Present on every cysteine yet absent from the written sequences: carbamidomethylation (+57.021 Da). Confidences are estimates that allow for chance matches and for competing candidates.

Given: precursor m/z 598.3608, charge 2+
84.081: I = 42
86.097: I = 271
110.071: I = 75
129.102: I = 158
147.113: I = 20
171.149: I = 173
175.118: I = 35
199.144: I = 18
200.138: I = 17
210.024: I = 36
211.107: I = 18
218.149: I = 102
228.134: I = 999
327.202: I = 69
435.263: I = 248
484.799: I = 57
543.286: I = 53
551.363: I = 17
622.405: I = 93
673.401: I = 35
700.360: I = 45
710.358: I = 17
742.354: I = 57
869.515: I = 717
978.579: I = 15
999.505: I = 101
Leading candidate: LNVPVALRDAK, 99%
Mods: none
Elemental formula: C53H94N16O15
Theoretical neutral mass: 1194.7085 Da
Intensity explained: 79%
Cleavages seen: 5 of 10
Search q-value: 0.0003
From protein: GST N-terminal domain-containing protein (PP_1822, Q88LV5)
Precursor neutral mass: 1194.707 Da
Peak annotations:
84.081 → immonium K-NH3
86.097 → immonium L/I
129.102 → y1-H2O
147.113 → y1
200.138 → a2
211.107 → b2-NH3
218.149 → y2
228.134 → b2
327.202 → b3
435.263 → y8++
484.799 → y9++
673.401 → y6
869.515 → y8
978.579 → b9

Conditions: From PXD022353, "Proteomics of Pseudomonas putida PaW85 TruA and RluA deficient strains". This one is from Pseudomonas putida KT2440. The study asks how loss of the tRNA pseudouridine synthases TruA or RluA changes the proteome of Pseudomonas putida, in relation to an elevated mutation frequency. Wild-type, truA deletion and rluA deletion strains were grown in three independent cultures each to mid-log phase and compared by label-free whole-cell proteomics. Experimental condition: strain: PaW85 (KT2440 isogenic); material: whole cells; genotype: truA deletion; medium: M9 glucose + casamino acids; time: mid-log phase. Cleaved with trypsin. The instrument used was LTQ Orbitrap XL.